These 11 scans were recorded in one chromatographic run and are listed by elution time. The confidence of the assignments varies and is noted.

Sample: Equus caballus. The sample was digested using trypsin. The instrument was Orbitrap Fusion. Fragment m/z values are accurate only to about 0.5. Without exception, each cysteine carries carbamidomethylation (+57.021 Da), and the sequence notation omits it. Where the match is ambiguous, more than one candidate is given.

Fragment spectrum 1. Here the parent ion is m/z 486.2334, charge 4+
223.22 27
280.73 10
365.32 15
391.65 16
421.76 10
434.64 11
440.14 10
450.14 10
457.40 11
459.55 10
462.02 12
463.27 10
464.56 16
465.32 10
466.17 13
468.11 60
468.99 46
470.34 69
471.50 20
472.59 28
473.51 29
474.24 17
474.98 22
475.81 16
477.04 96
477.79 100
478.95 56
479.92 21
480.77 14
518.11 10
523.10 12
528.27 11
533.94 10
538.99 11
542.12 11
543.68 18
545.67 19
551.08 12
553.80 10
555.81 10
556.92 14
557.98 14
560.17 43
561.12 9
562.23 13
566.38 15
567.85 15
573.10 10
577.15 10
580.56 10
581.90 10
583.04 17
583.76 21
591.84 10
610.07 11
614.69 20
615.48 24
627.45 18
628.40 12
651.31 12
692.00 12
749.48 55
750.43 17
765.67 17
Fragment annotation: y5 (560.17); y12++ (651.31); y13+++ +E (477.79); y14++ +V (765.67); b11++ (591.84); b12++ +A (627.45); b13++ +E (692.00); b14++ +D (749.48); y5 13C (561.12)
Best match: GHAM[Oxidation]VEEGHFAAEDVKAK
ID confidence: 0.99
Monoisotopic mass: 1940.9051 Da
Precursor error: -0.3 ppm
Taxon: Equus caballus
Order not shown by the fragments: G1-M4, E7-A11, V15-K18

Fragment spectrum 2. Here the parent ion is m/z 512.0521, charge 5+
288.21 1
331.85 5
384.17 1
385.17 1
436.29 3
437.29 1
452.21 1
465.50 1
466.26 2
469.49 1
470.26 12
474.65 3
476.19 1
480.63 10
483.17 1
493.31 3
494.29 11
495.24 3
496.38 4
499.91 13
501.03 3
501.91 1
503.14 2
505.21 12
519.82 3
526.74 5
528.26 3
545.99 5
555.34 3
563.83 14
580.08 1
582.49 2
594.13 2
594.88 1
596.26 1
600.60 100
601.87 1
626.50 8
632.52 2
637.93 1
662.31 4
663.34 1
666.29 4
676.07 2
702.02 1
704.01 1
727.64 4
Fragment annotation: y3 +NFR (436.29); y5 +PE (662.31); y5++ (331.85); y9++ (563.83); y3 13C (437.29); y5 13C (663.34)
Best match: GTFAALSELHCDKLHVDPENFR
ID confidence: 0.90
Monoisotopic mass: 2555.2227 Da
Precursor error: +0.6 ppm
Taxon: Equus caballus
Order not shown by the fragments: G1-K13, L14-D17, P18-E19, N20-R22

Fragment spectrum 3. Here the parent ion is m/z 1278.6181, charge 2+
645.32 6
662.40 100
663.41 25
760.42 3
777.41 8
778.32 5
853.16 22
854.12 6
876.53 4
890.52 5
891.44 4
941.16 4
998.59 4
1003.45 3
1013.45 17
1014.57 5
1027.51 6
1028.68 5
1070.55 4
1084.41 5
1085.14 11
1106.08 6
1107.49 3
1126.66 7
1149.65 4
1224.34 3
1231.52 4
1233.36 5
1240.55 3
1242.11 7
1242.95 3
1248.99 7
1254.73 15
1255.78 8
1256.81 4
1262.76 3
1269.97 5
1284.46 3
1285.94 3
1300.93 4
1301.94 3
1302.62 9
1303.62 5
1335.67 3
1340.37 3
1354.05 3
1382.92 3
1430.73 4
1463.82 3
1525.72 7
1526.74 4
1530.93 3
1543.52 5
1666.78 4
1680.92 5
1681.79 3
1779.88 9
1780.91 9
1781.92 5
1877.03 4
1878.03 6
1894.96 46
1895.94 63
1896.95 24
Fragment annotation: y5 (662.40); y7 +VD (876.53); y8 +H (1013.45); y9 +L (1126.66); y10 +K (1254.73); y13 +HCD (1666.78); y16++ +SEL (998.59); b10 (1027.51); b12 +CD (1302.62); b13 +K (1430.73); b15 +LH (1680.92); b17 +VD (1894.96); y5-NH3 (645.32); b14-H2O (1525.72); b17-H2O (1877.03); b17-NH3 (1878.03); y14 or b16 (1779.88); y5 13C (663.41); y8 13C (1014.57); b10 13C (1028.68); y10 13C (1255.78); b12 13C (1303.62); b15 13C (1681.79); b17 13C (1895.94)
Best match: GTFAALSELHCDKLHVDPENFR
ID confidence: 0.90
Monoisotopic mass: 2555.2227 Da
Precursor error: -0.4 ppm
Taxon: Equus caballus
Order not shown by the fragments: G1-L6, S7-L9, C11-D12, V16-D17, P18-R22

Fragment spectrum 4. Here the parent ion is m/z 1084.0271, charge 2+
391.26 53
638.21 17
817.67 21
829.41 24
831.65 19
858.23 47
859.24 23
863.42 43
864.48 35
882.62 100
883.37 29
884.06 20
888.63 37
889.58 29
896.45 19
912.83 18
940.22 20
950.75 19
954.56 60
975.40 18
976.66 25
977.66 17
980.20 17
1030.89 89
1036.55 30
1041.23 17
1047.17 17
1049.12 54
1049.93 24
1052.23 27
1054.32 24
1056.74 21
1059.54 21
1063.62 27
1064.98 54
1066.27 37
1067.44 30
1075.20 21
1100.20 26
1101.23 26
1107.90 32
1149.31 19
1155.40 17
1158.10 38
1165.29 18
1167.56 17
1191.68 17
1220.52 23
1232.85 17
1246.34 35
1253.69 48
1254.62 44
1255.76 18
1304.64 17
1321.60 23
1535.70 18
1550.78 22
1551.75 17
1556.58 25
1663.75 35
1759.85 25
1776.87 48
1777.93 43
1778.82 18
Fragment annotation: y3 +PM[Oxidation]K (391.26); y7 (863.42); y8 +I (976.66); y10 +DE (1220.52); y11 +T (1321.60); y13 +TQ (1550.78); b10 (1191.68); b11 +I (1304.64); b14 +TEE (1663.75); b15 +I (1776.87); b7-NH3 (829.41); b15-NH3 (1759.85); prec-H2O++ (1075.20); y8 13C (977.66); y13 13C (1551.75); b15 13C (1777.93)
Best match: LFLNETQTDEITEEIPM[Oxidation]K
ID confidence: 0.90
Monoisotopic mass: 2166.0402 Da
Precursor error: -0.3 ppm
Taxon: Equus caballus
Order not shown by the fragments: L1-E5, T6-Q7, D9-E10, T12-E14, P16-K18

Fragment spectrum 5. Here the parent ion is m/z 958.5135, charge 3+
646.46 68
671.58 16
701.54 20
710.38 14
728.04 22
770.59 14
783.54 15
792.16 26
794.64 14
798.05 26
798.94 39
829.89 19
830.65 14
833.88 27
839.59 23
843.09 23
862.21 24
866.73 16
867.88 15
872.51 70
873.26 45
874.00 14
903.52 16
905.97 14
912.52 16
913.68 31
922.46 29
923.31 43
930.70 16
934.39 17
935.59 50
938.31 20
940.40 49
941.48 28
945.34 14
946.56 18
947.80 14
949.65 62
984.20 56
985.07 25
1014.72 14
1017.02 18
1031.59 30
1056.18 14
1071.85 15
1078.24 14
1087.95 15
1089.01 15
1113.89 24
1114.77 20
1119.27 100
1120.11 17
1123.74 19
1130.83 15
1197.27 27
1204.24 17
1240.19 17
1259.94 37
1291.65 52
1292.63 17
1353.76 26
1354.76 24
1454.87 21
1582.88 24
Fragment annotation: y8 (934.39); y9 +P (1031.59); y11 +PY (1291.65); y11++ (646.46); y12++ +Q (710.38); y16++ (935.59); y17++ +Y (1017.02); b12++ (671.58); b13 +L (1454.87); b13++ (728.04); b14 +Q (1582.88); b14++ (792.16); b16++ +PY (922.46); y11 13C (1292.63)
Best match: ISVIVETVYTHVLQPYPTQITQSEK
ID confidence: 0.90
Monoisotopic mass: 2872.5222 Da
Precursor error: -1.2 ppm
Order not shown by the fragments: I1-V8, T10-V12, P15-Y16, T18-K25

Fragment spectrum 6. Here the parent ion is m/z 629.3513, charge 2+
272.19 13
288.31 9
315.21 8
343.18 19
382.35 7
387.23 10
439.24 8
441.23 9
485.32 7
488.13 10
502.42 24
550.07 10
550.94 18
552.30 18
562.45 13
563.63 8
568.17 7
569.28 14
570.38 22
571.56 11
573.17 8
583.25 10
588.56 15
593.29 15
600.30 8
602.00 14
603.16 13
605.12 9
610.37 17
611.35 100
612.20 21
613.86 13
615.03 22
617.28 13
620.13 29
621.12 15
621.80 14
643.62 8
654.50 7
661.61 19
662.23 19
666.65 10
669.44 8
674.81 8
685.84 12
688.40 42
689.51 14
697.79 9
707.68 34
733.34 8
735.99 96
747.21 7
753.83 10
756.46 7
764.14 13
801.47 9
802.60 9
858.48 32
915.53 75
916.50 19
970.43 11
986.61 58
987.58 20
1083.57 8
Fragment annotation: y2 +LR (288.31); y3 +V (387.23); y4 +D (502.42); y5 +W (688.40); y6 +L (801.47); y7 +G (858.48); y8 +G (915.53); y9 +A (986.61); b3 +TGI (272.19); b4 +A (343.18); b7 +GGL (570.38); b8 +W (756.46); b10 +DV (970.43); b11 +L (1083.57); y4-NH3 (485.32); b5-H2O (382.35); b6-H2O (439.24); b7-H2O (552.30); a4 (315.21); b7 13C (571.56); y5 13C (689.51); y8 13C (916.50); y9 13C (987.58)
Best match: TGIAGGLWDVLR
ID confidence: 0.99
Monoisotopic mass: 1256.6877 Da
Precursor error: +0.3 ppm
Taxon: Equus caballus
Order not shown by the fragments: T1-I3

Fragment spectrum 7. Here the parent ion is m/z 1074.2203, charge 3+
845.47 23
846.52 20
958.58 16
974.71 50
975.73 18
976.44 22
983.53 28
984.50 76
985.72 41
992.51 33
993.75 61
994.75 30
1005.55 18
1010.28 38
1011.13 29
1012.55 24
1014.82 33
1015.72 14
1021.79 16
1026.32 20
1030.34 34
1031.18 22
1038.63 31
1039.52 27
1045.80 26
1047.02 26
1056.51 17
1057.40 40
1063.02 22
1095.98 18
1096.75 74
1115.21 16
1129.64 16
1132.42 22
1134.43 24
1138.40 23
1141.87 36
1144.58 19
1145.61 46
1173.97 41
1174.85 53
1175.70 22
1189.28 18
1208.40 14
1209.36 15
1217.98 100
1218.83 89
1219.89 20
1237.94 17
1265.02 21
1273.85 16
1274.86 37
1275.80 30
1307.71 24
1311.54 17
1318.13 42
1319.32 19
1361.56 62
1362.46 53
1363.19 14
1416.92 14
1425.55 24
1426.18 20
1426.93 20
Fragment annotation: y8 (845.47); y9 +L (958.58); y10 +W (1144.58); y16++ (974.71); y17++ +A (1010.28); y18++ +A (1045.80); y20++ +VT (1145.61); y21++ +G (1173.97); y22++ +S (1217.98); y24++ +SI (1318.13); y25++ +S (1361.56); y26++ +Q (1425.55); b10-H2O (1012.55); b10 or b19-H2O++ (1030.34)
Best match: EEIQSSISGVTAAYNREQLWLANEGLITK
ID confidence: 0.90
Monoisotopic mass: 3219.6412 Da
Precursor error: -0.7 ppm
Order not shown by the fragments: E1-I3, S6-I7, V10-T11, Y14-L19, A22-K29

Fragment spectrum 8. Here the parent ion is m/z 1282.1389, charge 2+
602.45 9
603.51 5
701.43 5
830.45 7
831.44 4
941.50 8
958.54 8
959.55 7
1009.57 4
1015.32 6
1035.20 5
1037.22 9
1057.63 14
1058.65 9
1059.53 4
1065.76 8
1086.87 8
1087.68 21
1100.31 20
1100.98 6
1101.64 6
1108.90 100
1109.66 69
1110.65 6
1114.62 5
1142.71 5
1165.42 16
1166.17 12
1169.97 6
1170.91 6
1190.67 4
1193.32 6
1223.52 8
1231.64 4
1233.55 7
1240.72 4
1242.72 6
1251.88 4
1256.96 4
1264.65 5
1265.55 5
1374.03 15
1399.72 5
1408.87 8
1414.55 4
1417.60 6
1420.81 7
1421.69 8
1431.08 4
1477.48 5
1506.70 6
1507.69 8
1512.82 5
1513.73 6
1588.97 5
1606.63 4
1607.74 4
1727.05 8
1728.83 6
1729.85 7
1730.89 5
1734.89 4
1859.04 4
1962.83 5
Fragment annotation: y5 (602.45); y6 +V (701.43); y7 +E (830.45); y8 +Q (958.54); y9 +V (1057.63); y13 (1512.82); y15 +SE (1728.83); y19++ (1108.90); b13 (1506.70); y8-NH3 (941.50); b10 or y20++ (1165.42); y7 13C (831.44); y9 13C (1058.65); y15 13C (1729.85)
Best match: AYIPNFESENNNIVQEVNLDLK
ID confidence: 0.99
Monoisotopic mass: 2562.2602 Da
Precursor error: +1.2 ppm
Taxon: Equus caballus
Order not shown by the fragments: A1-I3, P4-E7, S8-E9, N10-I13, N18-K22

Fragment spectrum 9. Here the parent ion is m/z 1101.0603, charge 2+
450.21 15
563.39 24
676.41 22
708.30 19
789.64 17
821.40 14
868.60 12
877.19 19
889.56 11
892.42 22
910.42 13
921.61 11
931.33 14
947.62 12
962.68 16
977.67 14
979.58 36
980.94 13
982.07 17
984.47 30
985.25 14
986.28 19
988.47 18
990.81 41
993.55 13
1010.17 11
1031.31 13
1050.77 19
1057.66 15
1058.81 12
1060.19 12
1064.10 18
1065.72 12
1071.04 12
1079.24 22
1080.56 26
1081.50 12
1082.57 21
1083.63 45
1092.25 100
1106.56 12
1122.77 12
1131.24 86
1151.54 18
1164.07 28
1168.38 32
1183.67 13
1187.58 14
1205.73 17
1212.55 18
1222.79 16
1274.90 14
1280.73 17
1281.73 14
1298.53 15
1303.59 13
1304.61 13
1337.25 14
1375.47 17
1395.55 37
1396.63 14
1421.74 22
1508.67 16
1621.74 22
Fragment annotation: y6 (708.30); y7 +L (821.40); y8 +A (892.42); y9 +S (979.58); y10 +T (1080.56); y11 +A (1151.54); y12 +E (1280.73); y13 +D (1395.55); y14 +L (1508.67); y15 +L (1621.74); y18++ +QIL (988.47); b8 (921.61); b11 +EAT (1222.79); b4-NH3 (450.21); b5-NH3 (563.39); b6-NH3 (676.41); b11-NH3 (1205.73); prec-H2O++ (1092.25); y10 13C (1081.50); y12 13C (1281.73); y13 13C (1396.63)
Best match: QPQILLLDEATSALDTESEK
ID confidence: 0.99
Monoisotopic mass: 2200.1111 Da
Precursor error: -2.3 ppm
Order not shown by the fragments: Q1-P2, Q3-L5, D15-K20

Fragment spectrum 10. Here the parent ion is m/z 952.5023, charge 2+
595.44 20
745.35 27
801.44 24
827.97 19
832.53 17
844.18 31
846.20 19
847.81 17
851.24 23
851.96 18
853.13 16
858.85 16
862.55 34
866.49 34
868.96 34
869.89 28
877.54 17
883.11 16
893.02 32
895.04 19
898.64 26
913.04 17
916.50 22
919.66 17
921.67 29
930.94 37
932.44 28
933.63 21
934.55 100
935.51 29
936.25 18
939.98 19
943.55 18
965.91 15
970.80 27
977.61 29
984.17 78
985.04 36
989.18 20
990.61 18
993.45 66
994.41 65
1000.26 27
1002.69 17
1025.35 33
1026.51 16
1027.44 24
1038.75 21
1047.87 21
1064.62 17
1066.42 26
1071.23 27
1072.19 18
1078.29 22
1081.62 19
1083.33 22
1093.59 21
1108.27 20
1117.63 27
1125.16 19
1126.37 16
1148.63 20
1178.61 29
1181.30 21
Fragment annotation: y7 (977.61); y8 +S (1064.62); y9 +N (1178.61); y14++ (866.49); b6-H2O (595.44); prec-H2O++ (943.55)
Best match: GDILTLLNSTNKDWWK
ID confidence: 0.30
Could also be: anything else (prob. 0.70)

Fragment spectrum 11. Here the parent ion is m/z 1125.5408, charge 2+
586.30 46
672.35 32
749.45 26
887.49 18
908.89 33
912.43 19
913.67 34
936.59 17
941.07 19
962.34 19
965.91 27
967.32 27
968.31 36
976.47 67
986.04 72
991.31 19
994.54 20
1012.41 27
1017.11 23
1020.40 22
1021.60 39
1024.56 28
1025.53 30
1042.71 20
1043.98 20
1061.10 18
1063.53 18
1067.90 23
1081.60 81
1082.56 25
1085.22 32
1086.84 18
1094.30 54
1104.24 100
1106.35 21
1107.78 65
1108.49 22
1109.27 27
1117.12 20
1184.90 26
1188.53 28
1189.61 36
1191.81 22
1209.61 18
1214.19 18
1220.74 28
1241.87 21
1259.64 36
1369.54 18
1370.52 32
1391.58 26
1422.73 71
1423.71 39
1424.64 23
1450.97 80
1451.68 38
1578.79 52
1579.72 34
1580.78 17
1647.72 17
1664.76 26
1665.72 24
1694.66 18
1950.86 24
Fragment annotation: y6 (586.30); y7 +Y (749.45); y8 +Y (912.43); y10 +FE (1188.53); y11 +A (1259.64); y12 +Y (1422.73); y14 +GV (1578.79); b6 (672.35); b11 (1209.61); b14 +EYY (1664.76); y19-H2O++ (1061.10); b14-NH3 (1647.72); y12 13C (1423.71); y14 13C (1579.72); b14 13C (1665.72)
Best match: [Gln->pyro-Glu]-QKGFLDGVYAFEYYPSTPGK
ID confidence: 0.90
Monoisotopic mass: 2249.0681 Da
Precursor error: -0.5 ppm
Taxon: Equus caballus
Order not shown by the fragments: Q1-D6, G7-V8, P15-K20